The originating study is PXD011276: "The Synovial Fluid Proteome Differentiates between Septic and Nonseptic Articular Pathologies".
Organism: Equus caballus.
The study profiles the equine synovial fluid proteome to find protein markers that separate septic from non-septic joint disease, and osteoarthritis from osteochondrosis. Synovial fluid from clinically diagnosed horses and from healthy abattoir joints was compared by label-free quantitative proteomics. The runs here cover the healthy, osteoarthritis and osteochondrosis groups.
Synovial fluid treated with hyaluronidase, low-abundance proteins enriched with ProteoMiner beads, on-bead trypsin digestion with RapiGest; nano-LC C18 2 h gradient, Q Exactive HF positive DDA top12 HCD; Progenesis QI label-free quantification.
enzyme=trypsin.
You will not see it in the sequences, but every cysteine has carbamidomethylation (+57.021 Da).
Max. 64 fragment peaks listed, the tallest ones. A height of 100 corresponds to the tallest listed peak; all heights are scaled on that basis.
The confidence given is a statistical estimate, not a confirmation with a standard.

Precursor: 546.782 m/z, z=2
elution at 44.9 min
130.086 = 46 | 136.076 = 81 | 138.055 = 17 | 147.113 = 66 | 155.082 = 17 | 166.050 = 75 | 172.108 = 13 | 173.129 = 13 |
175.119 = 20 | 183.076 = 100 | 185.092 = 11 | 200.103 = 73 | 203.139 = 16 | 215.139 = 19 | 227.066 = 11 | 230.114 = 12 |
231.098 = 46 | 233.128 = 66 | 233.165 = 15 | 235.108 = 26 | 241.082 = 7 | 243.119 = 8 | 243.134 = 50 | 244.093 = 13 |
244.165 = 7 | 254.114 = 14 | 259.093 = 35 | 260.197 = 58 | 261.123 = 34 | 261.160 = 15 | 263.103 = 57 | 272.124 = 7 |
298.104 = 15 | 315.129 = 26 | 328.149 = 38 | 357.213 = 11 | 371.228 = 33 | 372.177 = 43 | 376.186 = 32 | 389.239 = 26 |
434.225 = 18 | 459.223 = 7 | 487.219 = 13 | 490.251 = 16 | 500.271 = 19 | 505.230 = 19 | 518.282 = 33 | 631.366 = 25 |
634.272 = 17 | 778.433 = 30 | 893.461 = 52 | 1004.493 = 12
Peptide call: AQDFLEELK 0.99
PTMs: none; Theoretical neutral mass: 1091.5499 Da; Backbone bonds with an ion: 7 of 8; Taxon: Equus caballus; Order taken from the database: A1-Q2
Peak assignments: 147.113 y1, 260.197 y2, 389.239 y3, 518.282 y4, 631.366 y5, 778.433 y6, 893.461 y7, 200.103 b2, 315.129 b3, 130.086 y1-NH3, 371.228 y3-H2O, 500.271 y4-H2O, 1004.493 y8-NH3, 183.076 b2-NH3, 298.104 b3-NH3, 172.108 a2, 215.139 internal LE-CO, 231.098 internal EE-CO, 233.165 internal FL-CO, 235.108 internal DF-CO, 241.082 internal EE-H2O, 243.134 internal LE, 244.093 internal QD, 259.093 internal EE, 261.160 internal FL, 263.103 internal DF, 372.177 internal LEE, 376.186 internal DFL, 505.230 internal DFLE